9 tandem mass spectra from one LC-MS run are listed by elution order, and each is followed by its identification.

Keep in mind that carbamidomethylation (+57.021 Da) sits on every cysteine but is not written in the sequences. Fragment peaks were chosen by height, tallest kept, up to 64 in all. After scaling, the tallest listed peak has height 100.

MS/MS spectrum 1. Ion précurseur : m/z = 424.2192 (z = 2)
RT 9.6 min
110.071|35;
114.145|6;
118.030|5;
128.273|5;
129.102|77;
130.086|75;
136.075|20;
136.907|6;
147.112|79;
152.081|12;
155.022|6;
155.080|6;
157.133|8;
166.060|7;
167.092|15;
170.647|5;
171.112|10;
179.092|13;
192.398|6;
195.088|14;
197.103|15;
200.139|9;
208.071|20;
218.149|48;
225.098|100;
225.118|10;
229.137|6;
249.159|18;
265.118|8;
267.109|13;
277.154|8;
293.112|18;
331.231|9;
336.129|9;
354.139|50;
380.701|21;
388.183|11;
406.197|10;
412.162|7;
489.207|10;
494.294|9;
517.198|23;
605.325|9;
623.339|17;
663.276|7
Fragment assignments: 147.112 y1; 218.149 y2; 331.231 y3; 494.294 y4; 623.339 y5; 380.701 y6++; 225.098 b2; 354.139 b3; 517.198 b4; 129.102 y1-H2O; 130.086 y1-NH3; 200.139 y2-H2O; 605.325 y5-H2O; 336.129 b3-H2O; 197.103 a2; 489.207 a4; 249.159 internal-YL-CO; 265.118 internal-EY-CO; 267.109 internal-HE; 277.154 internal-YL; 293.112 internal-EY; 388.183 internal-EYL-H2O; 406.197 internal-EYL; 110.071 imm. H; 136.075 imm. Y
Candidates, best first: {"SHEYLAK": 0.99}
Share of listed intensity explained: 80%

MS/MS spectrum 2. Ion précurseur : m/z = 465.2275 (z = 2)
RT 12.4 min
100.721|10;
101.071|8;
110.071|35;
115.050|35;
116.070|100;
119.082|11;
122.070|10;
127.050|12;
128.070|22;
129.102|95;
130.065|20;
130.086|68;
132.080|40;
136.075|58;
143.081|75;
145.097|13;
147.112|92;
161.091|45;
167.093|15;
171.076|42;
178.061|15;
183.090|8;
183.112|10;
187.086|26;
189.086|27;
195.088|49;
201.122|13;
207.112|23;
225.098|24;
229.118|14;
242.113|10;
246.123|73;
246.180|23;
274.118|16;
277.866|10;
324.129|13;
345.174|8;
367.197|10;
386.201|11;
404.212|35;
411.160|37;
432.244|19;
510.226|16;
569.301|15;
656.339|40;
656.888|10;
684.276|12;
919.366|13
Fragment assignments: 147.112 y1; 246.180 y2; 432.244 y4; 569.301 y5; 656.339 y6; 274.118 b2; 684.276 b6; 129.102 y1-H2O; 130.086 y1-NH3; 246.123 a2; 324.129 internal-HGE; 411.160 internal-SHGE; 110.071 imm. H
Candidates, best first: {"SWSHGEVK": 0.98}
Share of listed intensity explained: 39%

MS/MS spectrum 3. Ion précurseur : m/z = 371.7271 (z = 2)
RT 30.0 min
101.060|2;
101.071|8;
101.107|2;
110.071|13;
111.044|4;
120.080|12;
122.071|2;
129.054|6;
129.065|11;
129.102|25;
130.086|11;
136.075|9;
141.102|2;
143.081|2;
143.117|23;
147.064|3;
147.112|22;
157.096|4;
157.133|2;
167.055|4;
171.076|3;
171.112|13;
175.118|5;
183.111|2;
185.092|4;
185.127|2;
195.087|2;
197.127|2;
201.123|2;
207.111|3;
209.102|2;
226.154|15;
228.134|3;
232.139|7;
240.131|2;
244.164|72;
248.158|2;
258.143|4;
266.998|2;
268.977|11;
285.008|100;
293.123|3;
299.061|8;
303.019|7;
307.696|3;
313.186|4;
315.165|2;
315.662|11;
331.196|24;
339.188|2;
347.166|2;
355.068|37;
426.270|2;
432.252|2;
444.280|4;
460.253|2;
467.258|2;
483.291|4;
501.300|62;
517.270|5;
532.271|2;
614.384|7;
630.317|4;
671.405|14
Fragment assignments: 147.112 y1; 244.164 y2; 444.280 y4; 501.300 y5; 614.384 y6; 307.696 y6++; 129.102 y1-H2O; 130.086 y1-NH3; 226.154 y2-H2O; 426.270 y4-H2O; 483.291 y5-H2O; 101.071 a1; 240.131 internal-LGS-H2O; 258.143 internal-LGS; 101.107 imm. K
Candidates, best first: {"QLGSLPK": 0.95}
Share of listed intensity explained: 38%

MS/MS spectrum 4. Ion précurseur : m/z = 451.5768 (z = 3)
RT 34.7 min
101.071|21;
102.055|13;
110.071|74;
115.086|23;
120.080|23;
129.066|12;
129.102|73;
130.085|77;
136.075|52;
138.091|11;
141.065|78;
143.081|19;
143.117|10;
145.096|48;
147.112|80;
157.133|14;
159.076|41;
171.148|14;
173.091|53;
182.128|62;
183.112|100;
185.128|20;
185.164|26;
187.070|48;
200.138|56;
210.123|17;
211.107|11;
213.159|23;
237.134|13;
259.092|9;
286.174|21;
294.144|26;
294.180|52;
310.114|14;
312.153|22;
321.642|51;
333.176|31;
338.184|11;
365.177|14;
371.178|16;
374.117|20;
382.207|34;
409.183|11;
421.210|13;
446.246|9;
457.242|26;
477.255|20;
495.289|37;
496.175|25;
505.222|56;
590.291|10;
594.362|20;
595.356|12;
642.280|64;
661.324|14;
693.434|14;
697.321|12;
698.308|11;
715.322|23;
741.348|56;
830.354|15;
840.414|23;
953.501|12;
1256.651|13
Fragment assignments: 147.112 y1; 333.176 y3; 505.222 y5; 642.280 y6; 321.642 y6++; 741.348 y7; 371.178 y7++; 840.414 y8; 953.501 y9; 477.255 y9++; 129.102 y1-H2O; 130.085 y1-NH3; 210.123 b2-H2O; 211.107 b2-NH3; 312.153 b3-NH3; 382.207 b4-H2O; 495.289 b5-H2O; 594.362 b6-H2O; 693.434 b7-H2O; 101.071 a1; 200.138 a2; 145.096 internal-TA-CO; 157.133 internal-AL-CO; 159.076 internal-GE-CO; 173.091 internal-TA; 185.128 internal-AL; 185.164 internal-LV-CO; 187.070 internal-GE; 213.159 internal-LV; 237.134 internal-VH; 286.174 internal-TAL; 310.114 internal-HGD; 409.183 internal-VHGD; 102.055 imm. E; 110.071 imm. H
Candidates, best first: {"QVTALVVHGDGEK": 0.99}
Share of listed intensity explained: 63%

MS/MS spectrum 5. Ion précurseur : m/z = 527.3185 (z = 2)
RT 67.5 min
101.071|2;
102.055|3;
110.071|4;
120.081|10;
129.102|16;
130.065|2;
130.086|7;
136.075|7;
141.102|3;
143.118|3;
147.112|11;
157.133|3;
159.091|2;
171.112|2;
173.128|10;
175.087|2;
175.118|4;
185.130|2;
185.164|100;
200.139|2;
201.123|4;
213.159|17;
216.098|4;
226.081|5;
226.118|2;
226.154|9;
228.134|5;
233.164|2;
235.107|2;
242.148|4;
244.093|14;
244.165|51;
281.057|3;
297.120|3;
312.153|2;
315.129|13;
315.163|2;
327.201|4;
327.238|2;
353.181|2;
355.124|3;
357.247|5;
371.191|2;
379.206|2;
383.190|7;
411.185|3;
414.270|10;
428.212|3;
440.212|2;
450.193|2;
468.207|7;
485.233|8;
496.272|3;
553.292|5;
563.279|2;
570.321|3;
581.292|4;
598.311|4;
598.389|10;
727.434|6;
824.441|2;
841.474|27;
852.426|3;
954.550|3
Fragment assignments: 147.112 y1; 244.165 y2; 357.247 y3; 414.270 y4; 598.389 y6; 727.434 y7; 841.474 y8; 954.550 y9; 213.159 b2; 327.201 b3; 129.102 y1-H2O; 130.086 y1-NH3; 226.154 y2-H2O; 824.441 y8-NH3; 185.164 a2; 143.118 internal-LG-CO; 171.112 internal-LG; 200.139 internal-IN-CO; 216.098 internal-NE-CO; 226.081 internal-NE-H2O; 228.134 internal-IN; 242.148 internal-ALG; 244.093 internal-NE; 297.120 internal-NEA-H2O; 315.129 internal-NEA; 371.191 internal-EALG; 428.212 internal-INEA; 102.055 imm. E
Candidates, best first: {"VINEALGLPK": 0.99}
Share of listed intensity explained: 73%

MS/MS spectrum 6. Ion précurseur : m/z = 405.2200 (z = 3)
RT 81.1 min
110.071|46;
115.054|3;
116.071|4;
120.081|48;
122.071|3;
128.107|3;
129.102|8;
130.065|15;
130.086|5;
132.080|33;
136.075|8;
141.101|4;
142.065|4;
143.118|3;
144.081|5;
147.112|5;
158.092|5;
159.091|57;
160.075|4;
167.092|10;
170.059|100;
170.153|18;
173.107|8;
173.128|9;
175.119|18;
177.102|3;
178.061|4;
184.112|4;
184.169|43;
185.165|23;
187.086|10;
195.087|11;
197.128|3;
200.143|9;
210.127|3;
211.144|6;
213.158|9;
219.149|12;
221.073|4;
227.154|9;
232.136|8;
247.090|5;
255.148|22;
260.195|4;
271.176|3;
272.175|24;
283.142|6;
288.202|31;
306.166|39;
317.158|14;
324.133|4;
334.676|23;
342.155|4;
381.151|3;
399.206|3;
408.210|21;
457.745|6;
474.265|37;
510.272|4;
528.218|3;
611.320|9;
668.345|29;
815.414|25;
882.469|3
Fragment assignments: 175.119 y1; 288.202 y2; 474.265 y4; 611.320 y5; 306.166 y5++; 668.345 y6; 334.676 y6++; 815.414 y7; 408.210 y7++; 457.745 y8++; 399.206 b7++; 158.092 y1-NH3; 271.176 y2-NH3; 272.175 a2; 167.092 internal-GH-CO; 185.165 internal-IV-CO; 195.087 internal-GH; 213.158 internal-IV; 342.155 internal-FGH; 381.151 internal-GHGE; 110.071 imm. H; 120.081 imm. F; 159.091 imm. W
Candidates, best first: {"WIVFGHGEIR": 0.99}
Share of listed intensity explained: 53%

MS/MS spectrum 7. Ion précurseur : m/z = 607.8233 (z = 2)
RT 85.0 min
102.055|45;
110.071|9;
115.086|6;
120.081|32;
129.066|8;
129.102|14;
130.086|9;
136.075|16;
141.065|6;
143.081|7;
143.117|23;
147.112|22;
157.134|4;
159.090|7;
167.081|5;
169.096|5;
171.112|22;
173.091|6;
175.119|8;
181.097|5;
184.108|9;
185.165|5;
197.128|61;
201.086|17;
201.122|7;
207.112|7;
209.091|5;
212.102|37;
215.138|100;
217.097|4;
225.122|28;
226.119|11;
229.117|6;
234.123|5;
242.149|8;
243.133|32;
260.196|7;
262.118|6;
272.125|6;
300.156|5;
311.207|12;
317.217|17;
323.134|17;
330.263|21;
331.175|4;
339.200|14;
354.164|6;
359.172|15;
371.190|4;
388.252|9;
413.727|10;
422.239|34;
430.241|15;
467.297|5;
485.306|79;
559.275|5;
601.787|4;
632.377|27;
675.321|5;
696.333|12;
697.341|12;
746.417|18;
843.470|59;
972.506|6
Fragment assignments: 147.112 y1; 260.196 y2; 317.217 y3; 388.252 y4; 485.306 y5; 632.377 y6; 746.417 y7; 843.470 y8; 422.239 y8++; 972.506 y9; 243.133 b2; 129.102 y1-H2O; 130.086 y1-NH3; 413.727 y8-NH3++; 225.122 b2-H2O; 354.164 b3-H2O; 102.055 a1; 215.138 a2; 129.066 internal-AG; 143.117 internal-GL-CO; 169.096 internal-PA; 171.112 internal-GL; 184.108 internal-PN-CO; 212.102 internal-PN; 226.119 internal-PAG; 234.123 internal-NF-CO; 242.149 internal-AGL; 262.118 internal-NF; 339.200 internal-PAGL; 359.172 internal-PNF; 120.081 imm. F
Candidates, best first: {"ELEPNFPAGLK": 0.99}
Share of listed intensity explained: 69%

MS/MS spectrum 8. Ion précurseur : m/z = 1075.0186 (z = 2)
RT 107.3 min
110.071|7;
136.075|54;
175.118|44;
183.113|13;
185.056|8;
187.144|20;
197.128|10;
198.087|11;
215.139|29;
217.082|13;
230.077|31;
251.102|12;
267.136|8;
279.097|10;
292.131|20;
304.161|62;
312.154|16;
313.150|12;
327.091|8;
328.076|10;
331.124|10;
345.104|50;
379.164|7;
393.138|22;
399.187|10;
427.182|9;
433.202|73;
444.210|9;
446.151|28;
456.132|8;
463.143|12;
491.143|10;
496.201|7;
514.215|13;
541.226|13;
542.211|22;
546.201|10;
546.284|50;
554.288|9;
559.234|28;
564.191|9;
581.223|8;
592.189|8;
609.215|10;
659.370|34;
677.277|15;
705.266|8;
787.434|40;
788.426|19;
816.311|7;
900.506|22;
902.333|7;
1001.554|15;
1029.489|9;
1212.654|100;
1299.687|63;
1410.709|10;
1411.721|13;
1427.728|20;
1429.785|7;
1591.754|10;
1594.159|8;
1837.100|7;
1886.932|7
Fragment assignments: 175.118 y1; 304.161 y2; 433.202 y3; 546.284 y4; 659.370 y5; 787.434 y6; 900.506 y7; 1001.554 y8; 1212.654 y10; 1299.687 y11; 1427.728 y12; 215.139 b2; 444.210 b4; 559.234 b5; 1410.709 y12-NH3; 197.128 b2-H2O; 312.154 b3-H2O; 427.182 b4-NH3; 541.226 b5-H2O; 542.211 b5-NH3; 705.266 b6-NH3; 187.144 a2; 217.082 internal-TD; 230.077 internal-DN; 251.102 internal-DY-CO; 279.097 internal-DY; 292.131 internal-YQ; 313.150 internal-QSP; 331.124 internal-TDN; 345.104 internal-DND; 393.138 internal-NDY; 446.151 internal-TDND; 554.288 internal-PNTLQ; 136.075 imm. Y; 1411.721 y12-NH3 13C
Candidates, best first: {"LTDNDYQSPNTLQLLEER": 0.99}
Share of listed intensity explained: 78%

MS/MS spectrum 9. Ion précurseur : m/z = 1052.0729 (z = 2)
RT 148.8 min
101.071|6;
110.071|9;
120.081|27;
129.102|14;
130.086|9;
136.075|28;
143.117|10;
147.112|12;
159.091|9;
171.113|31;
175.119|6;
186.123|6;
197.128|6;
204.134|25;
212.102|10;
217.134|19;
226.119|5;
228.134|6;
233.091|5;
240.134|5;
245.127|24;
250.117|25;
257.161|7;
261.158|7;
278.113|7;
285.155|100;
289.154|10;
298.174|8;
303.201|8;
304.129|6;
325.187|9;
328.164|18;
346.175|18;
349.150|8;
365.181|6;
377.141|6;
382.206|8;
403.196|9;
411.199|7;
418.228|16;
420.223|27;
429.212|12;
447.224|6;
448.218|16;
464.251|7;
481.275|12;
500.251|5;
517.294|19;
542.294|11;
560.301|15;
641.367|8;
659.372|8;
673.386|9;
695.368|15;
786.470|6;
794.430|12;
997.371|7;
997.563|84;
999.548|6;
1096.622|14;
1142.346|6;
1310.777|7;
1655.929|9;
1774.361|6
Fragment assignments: 147.112 y1; 204.134 y2; 303.201 y3; 418.228 y4; 517.294 y5; 673.386 y7; 786.470 y8; 997.563 y10; 1096.622 y11; 1655.929 y16; 171.113 b2; 285.155 b3; 448.218 b4; 129.102 y1-H2O; 130.086 y1-NH3; 186.123 y2-H2O; 143.117 a2; 257.161 a3; 420.223 a4; 197.128 internal-VP; 212.102 internal-PN; 217.134 internal-PF-CO; 228.134 internal-NL; 245.127 internal-PF; 250.117 internal-NY-CO; 278.113 internal-NY; 325.187 internal-PNL; 328.164 internal-PFT-H2O; 346.175 internal-PFT; 349.150 internal-ANY; 382.206 internal-PNLG; 447.224 internal-PFTT; 481.275 internal-PNLGV; 659.372 internal-PFTTLV; 120.081 imm. F; 136.075 imm. Y
Candidates, best first: {"VANYPFTTLVPNLGVVDVGK": 0.99}
Share of listed intensity explained: 75%

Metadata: Peptides were produced with trypsin as the protease. Spectra were recorded on Q Exactive using HCD fragmentation.